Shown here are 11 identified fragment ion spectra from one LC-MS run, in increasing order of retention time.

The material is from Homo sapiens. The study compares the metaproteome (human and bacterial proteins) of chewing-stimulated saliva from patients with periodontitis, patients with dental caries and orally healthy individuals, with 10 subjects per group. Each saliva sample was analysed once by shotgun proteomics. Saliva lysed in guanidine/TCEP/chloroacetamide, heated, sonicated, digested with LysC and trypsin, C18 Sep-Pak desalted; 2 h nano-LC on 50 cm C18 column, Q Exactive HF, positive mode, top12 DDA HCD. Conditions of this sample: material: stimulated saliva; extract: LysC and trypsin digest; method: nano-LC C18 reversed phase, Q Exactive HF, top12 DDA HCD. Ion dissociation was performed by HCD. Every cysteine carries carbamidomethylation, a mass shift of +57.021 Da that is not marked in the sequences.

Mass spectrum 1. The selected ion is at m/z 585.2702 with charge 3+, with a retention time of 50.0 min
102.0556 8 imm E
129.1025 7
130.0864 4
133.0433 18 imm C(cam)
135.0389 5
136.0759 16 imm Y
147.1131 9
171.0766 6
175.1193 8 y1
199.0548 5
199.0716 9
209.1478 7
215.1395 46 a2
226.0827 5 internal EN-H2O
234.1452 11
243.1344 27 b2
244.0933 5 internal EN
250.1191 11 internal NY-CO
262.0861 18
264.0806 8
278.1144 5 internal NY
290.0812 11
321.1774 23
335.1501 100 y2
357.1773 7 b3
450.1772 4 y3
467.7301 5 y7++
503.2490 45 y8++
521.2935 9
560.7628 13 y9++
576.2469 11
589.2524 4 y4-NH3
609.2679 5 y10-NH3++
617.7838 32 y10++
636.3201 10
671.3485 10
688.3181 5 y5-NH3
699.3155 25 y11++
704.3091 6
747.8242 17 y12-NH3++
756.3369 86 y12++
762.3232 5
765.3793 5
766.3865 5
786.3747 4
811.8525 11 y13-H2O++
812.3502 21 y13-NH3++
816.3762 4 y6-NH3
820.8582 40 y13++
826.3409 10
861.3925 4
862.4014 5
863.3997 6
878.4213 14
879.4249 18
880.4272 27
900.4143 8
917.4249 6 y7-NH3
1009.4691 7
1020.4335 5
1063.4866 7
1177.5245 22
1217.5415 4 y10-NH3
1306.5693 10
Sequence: IENYNDATQVRDCR
Probability: 0.99
Calculated monoisotopic mass: 1752.7849 Da; Explained intensity: 64%; Residues whose order the peaks leave open: T8-R11

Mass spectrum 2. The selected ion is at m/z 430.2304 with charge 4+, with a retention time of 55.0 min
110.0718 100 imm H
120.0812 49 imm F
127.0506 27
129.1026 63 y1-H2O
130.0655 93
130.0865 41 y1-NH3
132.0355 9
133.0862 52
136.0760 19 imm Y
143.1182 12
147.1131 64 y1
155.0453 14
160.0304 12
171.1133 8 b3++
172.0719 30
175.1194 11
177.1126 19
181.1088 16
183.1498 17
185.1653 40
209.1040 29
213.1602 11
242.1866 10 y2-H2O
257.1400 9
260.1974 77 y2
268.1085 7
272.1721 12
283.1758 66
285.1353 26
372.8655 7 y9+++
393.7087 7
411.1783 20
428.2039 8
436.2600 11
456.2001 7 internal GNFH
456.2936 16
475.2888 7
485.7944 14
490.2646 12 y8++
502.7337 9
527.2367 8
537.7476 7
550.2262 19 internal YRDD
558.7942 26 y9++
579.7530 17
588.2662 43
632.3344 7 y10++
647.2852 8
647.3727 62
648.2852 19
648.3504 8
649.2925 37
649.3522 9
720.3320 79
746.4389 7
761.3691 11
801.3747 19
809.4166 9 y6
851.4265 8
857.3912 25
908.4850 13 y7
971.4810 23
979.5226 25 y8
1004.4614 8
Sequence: (ac)-IKGNFHAVYRDDLK
Probability: 0.99
Calculated monoisotopic mass: 1716.8948 Da; Explained intensity: 36%; Residues whose order the peaks leave open: I1-G3, Y9-D12

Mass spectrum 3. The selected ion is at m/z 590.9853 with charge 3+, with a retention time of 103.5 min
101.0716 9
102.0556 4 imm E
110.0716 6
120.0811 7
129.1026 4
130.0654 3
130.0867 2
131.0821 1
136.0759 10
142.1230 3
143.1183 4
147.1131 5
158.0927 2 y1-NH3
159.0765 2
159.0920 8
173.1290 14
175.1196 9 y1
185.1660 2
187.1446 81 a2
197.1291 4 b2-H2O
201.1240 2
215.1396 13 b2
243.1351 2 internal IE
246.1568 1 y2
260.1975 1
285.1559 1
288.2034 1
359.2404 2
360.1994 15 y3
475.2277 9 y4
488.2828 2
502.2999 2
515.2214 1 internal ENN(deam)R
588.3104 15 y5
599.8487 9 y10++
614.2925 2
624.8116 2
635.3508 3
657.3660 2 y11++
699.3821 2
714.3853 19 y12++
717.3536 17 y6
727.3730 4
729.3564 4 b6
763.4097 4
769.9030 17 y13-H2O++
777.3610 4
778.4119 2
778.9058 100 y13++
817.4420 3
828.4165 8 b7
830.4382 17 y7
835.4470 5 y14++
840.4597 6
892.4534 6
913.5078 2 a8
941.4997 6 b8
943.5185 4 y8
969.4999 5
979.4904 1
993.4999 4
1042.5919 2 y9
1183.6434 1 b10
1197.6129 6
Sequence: TIENN(deam)RVILEIDNAR
Probability: 0.95
Calculated monoisotopic mass: 1769.9272 Da; Explained intensity: 72%; Residues whose order the peaks leave open: none

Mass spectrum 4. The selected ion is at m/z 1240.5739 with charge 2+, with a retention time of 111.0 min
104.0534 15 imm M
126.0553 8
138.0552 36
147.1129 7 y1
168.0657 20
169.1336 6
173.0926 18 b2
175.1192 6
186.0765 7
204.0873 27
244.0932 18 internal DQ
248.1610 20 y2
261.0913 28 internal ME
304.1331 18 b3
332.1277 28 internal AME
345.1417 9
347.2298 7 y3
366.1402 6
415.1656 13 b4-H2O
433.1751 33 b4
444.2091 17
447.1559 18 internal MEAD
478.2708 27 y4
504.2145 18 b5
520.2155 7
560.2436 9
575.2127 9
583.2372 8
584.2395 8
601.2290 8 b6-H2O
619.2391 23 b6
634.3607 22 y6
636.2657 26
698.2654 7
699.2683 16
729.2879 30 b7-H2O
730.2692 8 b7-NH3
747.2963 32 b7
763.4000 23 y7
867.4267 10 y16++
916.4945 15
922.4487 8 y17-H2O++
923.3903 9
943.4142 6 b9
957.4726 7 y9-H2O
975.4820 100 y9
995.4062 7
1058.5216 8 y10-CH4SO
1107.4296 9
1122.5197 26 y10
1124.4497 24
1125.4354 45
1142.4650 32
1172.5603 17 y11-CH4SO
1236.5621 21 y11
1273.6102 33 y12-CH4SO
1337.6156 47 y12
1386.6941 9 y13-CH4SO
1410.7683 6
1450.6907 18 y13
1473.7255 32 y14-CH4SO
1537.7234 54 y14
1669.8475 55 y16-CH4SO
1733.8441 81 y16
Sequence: TAMEADQPVSLTNM(ox)PDEGVMVTK
Probability: 0.99
Calculated monoisotopic mass: 2479.1281 Da; Explained intensity: 71%; Residues whose order the peaks leave open: T1-A2, P8-V9, P15-D16, G18-V19

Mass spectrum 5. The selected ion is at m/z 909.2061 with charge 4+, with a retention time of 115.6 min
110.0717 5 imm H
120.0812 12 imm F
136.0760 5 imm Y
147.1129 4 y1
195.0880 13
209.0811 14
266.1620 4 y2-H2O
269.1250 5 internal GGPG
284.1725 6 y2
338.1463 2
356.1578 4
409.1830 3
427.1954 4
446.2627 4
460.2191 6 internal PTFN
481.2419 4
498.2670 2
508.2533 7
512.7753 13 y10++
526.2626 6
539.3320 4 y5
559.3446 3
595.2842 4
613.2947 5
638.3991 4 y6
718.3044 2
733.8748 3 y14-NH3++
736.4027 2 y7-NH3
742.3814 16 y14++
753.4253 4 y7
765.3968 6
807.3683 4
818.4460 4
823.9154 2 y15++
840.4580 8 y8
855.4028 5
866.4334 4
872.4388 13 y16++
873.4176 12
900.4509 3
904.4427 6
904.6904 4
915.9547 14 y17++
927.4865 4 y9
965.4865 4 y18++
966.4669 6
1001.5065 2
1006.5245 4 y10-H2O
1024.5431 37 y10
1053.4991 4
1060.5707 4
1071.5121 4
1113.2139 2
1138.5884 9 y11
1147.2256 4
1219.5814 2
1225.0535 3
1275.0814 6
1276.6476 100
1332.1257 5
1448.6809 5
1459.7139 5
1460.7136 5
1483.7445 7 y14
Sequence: QEYVQTVKSSKGGPGSAVSPYPTFNPSSDVAALHK
Probability: 0.90
Calculated monoisotopic mass: 3632.8111 Da; Explained intensity: 41%; Residues whose order the peaks leave open: Q1-A17, P22-F24, A31-L33

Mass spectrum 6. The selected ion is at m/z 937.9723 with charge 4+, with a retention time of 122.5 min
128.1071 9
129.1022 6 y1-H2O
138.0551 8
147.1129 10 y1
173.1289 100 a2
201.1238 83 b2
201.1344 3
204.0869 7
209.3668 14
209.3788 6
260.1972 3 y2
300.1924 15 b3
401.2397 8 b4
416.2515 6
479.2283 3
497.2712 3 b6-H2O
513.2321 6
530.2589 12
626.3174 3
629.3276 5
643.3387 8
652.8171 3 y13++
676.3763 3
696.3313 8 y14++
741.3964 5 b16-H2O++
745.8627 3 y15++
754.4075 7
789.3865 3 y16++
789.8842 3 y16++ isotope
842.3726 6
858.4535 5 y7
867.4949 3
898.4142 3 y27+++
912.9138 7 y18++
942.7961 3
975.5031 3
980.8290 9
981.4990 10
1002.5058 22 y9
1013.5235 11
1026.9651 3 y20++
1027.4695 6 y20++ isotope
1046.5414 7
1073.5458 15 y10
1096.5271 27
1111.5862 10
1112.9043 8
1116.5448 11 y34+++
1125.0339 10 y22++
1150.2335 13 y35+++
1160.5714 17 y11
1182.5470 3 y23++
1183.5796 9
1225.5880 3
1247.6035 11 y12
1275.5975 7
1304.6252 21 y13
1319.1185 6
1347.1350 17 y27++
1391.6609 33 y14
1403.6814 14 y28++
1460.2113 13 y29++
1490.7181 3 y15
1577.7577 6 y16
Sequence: SIVTGGSNIILGSGKDPVLDSCSVSGSSAGSSCHTILK at M+1
Probability: 0.90
Calculated monoisotopic mass: 3746.8455 Da; Explained intensity: 69%; Residues whose order the peaks leave open: S1-I2, G5-I9, G12-K15, P17-V18, L19-D20, S21-C22, G30-S31, S32-I36

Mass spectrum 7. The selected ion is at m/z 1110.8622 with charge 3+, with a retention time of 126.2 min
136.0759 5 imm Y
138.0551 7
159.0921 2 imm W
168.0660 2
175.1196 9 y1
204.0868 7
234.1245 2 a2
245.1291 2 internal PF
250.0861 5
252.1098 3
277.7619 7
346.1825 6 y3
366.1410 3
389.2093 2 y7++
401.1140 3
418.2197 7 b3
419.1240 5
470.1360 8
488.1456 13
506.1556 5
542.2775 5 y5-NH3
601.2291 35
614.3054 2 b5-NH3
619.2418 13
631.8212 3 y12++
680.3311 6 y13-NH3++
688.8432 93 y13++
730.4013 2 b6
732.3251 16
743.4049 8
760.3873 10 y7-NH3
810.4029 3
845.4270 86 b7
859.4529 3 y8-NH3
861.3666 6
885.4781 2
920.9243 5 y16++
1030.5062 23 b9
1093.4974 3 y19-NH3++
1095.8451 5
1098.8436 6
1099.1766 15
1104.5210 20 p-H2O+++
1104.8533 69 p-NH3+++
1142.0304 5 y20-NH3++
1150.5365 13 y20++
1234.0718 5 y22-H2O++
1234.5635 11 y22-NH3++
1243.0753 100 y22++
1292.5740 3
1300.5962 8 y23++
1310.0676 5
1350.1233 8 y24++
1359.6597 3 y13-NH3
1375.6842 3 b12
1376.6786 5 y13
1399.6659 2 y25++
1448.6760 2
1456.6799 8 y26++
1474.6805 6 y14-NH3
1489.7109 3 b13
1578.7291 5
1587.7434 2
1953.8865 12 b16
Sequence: NFRNVVDGQPFTNWYDNGSNQVAFGRGNR at M+1
Probability: 0.90
Calculated monoisotopic mass: 3328.5511 Da; Explained intensity: 74%; Residues whose order the peaks leave open: N1-R3, G8-Q9, P10-T12, W14-D16, G18-V22, A23-R26, G27-N28

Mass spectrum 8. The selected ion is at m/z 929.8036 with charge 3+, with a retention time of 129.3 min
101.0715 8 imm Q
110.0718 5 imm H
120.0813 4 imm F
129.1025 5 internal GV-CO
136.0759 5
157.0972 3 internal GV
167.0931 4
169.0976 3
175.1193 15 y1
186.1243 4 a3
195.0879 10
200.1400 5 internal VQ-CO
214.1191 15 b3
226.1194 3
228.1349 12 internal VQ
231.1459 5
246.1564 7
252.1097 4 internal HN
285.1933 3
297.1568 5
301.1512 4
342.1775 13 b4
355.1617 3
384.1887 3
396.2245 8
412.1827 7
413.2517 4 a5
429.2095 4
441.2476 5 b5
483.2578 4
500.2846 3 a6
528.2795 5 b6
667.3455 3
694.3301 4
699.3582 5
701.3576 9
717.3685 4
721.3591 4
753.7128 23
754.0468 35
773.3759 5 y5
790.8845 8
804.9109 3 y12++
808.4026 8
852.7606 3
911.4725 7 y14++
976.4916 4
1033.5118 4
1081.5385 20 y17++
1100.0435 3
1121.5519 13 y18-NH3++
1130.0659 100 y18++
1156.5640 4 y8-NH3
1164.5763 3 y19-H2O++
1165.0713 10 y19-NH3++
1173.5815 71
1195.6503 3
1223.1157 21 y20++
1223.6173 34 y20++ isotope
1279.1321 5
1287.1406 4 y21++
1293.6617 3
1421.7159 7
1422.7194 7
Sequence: GGVQVSPPNENVAIHNPFRPWWER at M+1
Probability: 0.90
Calculated monoisotopic mass: 2785.3837 Da; Explained intensity: 54%; Residues whose order the peaks leave open: G1-V3, P8-E10, N11-V12, A13-R19, P20-E23

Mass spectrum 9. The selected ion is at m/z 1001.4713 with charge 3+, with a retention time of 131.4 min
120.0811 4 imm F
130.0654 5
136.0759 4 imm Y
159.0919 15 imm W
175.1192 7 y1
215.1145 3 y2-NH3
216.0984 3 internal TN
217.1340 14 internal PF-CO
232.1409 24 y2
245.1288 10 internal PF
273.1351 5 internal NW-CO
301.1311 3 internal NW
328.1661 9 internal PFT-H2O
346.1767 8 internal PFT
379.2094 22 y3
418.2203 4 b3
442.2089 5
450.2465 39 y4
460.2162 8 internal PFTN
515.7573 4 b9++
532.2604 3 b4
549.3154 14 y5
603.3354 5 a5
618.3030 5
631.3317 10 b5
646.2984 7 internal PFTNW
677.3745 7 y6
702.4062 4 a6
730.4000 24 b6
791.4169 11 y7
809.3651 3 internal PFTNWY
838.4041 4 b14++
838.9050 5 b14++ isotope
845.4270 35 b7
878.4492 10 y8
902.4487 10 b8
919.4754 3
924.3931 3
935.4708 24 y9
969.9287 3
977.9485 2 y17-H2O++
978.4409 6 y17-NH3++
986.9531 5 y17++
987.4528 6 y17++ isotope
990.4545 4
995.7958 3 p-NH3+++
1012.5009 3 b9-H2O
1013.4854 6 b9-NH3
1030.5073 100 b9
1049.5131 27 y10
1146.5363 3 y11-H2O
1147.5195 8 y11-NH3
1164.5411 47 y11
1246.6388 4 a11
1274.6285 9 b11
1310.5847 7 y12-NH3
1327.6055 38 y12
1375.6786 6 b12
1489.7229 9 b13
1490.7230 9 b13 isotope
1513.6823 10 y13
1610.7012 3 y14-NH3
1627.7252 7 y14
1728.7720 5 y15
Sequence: NFRNVVDGQPFTNWYDNGSNQVAFGR
Probability: 0.99
Calculated monoisotopic mass: 3001.3856 Da; Explained intensity: 96%; Residues whose order the peaks leave open: N1-R3, P10-F11

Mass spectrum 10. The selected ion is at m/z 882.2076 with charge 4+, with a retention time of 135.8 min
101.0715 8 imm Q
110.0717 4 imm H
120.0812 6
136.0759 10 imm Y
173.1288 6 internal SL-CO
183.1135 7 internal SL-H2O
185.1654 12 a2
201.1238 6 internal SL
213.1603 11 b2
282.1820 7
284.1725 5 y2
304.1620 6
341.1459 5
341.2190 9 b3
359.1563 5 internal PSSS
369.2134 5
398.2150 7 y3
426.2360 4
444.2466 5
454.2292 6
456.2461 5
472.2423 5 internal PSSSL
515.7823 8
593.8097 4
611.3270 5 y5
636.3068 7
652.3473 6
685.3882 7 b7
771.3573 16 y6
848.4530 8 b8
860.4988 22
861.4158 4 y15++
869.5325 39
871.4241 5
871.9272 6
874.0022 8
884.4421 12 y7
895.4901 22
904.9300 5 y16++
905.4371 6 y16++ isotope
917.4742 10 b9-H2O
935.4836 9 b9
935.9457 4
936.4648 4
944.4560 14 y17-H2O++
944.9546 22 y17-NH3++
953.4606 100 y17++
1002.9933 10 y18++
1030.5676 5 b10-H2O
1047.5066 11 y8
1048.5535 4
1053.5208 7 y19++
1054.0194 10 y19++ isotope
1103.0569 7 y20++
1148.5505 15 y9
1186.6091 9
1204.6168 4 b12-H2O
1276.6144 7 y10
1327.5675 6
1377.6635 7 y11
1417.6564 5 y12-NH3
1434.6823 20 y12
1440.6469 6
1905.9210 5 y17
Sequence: VLQSSGLYSLSSVVTVPSSSLGTQTYICNVNHK
Probability: 0.99
Calculated monoisotopic mass: 3524.7821 Da; Explained intensity: 67%; Residues whose order the peaks leave open: V1-L2, S4-L7, L10-V13, S19-L21, N29-V30, H32-K33

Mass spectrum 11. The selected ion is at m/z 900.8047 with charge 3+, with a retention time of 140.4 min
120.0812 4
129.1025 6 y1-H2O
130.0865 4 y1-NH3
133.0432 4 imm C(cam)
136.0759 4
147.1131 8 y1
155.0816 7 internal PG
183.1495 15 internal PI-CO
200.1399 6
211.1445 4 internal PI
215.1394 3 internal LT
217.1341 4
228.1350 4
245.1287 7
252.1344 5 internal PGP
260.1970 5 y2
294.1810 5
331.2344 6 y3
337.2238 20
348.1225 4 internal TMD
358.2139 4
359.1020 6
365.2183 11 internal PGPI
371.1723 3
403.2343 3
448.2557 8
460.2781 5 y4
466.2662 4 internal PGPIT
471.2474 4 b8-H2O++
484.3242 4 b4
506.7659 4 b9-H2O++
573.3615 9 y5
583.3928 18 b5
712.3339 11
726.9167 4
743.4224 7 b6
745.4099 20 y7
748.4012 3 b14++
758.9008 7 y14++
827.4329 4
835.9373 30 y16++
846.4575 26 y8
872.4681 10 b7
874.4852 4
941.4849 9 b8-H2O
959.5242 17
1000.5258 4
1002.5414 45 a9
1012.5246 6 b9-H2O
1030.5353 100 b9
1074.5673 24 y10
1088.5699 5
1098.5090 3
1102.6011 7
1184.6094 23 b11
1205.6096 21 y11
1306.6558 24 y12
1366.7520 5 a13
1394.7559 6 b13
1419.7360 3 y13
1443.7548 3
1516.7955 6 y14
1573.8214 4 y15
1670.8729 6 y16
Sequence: RLTLVCESAPGPITMDLTGDLEALK
Probability: 0.99
Calculated monoisotopic mass: 2699.3874 Da; Explained intensity: 79%; Residues whose order the peaks leave open: R1-L4, S8-A9, D16-L17, G19-D20